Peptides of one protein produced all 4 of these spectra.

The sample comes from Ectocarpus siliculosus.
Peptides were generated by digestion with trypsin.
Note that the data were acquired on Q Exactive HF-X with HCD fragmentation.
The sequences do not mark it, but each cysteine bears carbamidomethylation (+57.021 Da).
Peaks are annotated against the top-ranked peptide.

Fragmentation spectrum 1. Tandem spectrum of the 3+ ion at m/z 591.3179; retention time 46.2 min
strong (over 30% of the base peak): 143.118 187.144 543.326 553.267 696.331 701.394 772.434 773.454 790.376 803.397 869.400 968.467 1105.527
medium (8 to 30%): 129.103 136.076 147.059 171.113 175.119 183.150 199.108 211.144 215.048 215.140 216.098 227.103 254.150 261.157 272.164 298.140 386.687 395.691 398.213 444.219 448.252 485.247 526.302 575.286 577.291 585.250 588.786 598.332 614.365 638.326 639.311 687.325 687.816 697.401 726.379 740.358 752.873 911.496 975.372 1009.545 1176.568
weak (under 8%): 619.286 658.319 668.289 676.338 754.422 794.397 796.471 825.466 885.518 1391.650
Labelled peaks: 175.119: y1, 543.326: y5, 272.164: y5++, 614.365: y6, 701.394: y7, 772.434: y8, 885.518: y9, 575.286: b5, 676.338: b6, 790.376: b7, 395.691: b7++, 444.219: b8++, 526.302: y5-NH3, 754.422: y8-H2O, 658.319: b6-H2O, 726.379: b7-CH4SO, 386.687: b7-H2O++
Proposed sequence: KM(+15.99)LGETNPLASAPGTIR
Estimated confidence: firm

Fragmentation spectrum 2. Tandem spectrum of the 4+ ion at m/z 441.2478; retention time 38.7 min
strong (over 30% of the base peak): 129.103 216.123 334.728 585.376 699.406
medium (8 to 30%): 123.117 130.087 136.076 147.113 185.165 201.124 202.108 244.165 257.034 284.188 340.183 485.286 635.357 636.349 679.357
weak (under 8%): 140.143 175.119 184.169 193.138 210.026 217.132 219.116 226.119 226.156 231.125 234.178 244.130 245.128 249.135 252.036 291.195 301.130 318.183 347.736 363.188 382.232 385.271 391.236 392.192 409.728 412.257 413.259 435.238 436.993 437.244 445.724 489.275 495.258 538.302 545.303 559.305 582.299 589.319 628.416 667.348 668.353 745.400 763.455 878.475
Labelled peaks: 147.113: y1, 244.165: y2, 391.236: y3, 538.302: y4, 635.357: y5, 318.183: y5++, 763.455: y6, 382.232: y6++, 878.475: y7, 489.275: y8++, 545.303: y13+++, 129.103: y1-H2O, 130.087: y1-NH3, 226.156: y2-H2O, 249.135: b2-NH3, 436.993: p-NH3++++, 136.076: immonium Y, 437.244: p-NH3++++ 13C
Proposed sequence: KHYKDLVDKPFFPK
Estimated confidence: firm

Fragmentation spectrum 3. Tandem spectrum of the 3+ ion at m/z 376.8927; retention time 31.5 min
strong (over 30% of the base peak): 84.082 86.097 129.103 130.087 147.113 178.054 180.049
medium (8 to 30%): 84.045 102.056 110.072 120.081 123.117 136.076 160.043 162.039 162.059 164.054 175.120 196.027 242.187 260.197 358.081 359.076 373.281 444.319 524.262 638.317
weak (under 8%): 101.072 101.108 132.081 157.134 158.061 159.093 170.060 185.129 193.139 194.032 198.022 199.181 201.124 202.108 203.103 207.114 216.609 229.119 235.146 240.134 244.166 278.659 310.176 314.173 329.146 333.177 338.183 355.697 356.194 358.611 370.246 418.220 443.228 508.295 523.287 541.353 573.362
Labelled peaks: 147.113: y1, 260.197: y2, 373.281: y3, 444.319: y4, 573.362: y5, 508.295: y9++, 242.187: b2, 370.246: b3, 278.659: b5++, 129.103: y1-H2O, 130.087: y1-NH3, 314.173: int EAL, 443.228: int KQAD, 84.045: immonium E-H2O, 84.082: immonium K-NH3, 86.097: immonium L/I, 101.072: immonium Q, 101.108: immonium K, 102.056: immonium E
Proposed sequence: LKQADEALLK
Estimated confidence: firm

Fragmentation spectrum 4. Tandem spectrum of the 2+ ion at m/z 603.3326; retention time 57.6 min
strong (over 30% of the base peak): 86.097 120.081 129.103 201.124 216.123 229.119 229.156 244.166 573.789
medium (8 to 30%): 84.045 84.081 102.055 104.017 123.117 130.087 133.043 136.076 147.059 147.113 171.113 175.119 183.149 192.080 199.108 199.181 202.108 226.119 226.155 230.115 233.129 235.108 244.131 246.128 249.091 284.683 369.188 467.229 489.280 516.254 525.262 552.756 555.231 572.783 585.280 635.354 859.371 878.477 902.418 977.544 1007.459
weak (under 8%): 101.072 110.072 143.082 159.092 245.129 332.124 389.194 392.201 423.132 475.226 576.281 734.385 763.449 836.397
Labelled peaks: 147.113: y1, 244.166: y2, 635.354: y5, 763.449: y6, 878.477: y7, 977.544: y8, 489.280: y8++, 229.119: b2, 129.103: y1-H2O, 130.087: y1-NH3, 226.155: y2-H2O, 201.124: a2, 84.081: immonium K-NH3, 86.097: immonium L/I, 120.081: immonium F
Proposed sequence: DLVDKPFFPK
Estimated confidence: firm

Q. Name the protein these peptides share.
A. Nucleoside diphosphate kinase (NDK, D8LIL8).

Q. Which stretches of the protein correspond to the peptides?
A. LKQADEALLK (91-100), KHYKDLVDKPFFPK (101-114), DLVDKPFFPK (105-114), KMLGETNPLASAPGTIR (140-156).

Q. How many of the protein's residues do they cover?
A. 41 of 203 residues covered (20%).